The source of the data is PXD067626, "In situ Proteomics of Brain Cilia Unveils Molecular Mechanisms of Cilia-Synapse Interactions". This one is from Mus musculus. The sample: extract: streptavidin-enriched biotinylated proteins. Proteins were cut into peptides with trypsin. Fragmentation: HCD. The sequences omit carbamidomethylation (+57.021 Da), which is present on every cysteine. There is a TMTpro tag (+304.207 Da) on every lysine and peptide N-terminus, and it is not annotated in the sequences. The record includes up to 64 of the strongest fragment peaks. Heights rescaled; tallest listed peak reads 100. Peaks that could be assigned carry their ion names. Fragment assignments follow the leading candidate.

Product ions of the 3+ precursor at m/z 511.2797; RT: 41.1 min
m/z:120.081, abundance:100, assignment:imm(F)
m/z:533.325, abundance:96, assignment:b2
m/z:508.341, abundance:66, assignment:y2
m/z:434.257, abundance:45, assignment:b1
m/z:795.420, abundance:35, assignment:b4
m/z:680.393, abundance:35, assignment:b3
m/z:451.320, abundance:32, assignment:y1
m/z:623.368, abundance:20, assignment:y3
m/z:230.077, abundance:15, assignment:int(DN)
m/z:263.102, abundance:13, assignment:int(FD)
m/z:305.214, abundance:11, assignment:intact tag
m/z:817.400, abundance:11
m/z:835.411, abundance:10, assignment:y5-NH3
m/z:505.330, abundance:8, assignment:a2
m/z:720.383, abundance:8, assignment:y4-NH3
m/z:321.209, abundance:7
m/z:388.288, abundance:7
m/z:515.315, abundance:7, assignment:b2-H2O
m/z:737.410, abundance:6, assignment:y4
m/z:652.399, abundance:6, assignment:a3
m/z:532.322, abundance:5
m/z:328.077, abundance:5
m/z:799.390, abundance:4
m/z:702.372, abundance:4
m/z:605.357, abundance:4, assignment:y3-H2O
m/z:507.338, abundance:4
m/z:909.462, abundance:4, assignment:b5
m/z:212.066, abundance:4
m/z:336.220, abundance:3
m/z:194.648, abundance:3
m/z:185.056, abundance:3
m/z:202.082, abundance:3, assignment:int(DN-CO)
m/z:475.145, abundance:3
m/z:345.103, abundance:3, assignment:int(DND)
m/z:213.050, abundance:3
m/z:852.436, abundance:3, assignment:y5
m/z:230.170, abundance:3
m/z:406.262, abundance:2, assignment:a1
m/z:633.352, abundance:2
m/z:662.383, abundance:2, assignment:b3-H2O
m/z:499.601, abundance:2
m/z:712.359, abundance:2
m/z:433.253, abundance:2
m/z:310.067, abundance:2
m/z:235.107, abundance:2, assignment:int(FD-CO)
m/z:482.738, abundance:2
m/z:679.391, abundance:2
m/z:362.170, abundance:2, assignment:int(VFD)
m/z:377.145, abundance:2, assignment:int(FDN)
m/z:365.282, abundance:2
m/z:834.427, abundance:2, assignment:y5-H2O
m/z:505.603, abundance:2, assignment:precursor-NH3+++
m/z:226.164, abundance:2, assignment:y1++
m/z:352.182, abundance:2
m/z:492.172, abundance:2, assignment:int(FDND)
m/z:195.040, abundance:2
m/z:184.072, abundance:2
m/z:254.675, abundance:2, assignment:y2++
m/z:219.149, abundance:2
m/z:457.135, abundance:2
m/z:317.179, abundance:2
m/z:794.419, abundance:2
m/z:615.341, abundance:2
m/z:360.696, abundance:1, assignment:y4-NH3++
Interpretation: EVFDNDGK
Confidence: 99%
Error: -0.2 ppm | Explained intensity: 85% | Cleavages seen: 7 of 7 | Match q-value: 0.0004 | Protein: Protein phosphatase 3 catalytic subunit alpha (Ppp3ca, P63328) | Position in protein: 33-40 | Taxon: Mus musculus | Neutral mass: 1530.817 Da